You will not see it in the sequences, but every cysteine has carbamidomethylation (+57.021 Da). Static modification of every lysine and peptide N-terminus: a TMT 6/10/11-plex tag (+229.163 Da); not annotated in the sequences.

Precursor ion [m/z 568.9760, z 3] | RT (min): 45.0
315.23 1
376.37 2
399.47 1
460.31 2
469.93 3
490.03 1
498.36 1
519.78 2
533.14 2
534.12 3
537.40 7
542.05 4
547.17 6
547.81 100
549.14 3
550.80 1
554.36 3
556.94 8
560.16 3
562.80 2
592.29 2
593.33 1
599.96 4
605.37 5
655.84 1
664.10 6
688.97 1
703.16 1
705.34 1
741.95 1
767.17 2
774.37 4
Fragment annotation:
554.36: b3 +ARP
469.93: b7++
534.12: b9++ +GA
664.10: b11++ +ME
537.40: b3-NH3
Best hit: ARPATVLGAMEM(ox)GR - uncertain, 55% / ARPATVLGAM(ox)EMGR - outside chance, 30%
Observed mass: 1703.906 Da

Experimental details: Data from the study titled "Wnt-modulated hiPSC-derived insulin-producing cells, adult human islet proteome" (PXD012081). The sample was obtained from Homo sapiens. The proteins had been digested by trypsin. Measured on Orbitrap Fusion (CID). Expect fragment mass errors of up to 0.5 m/z.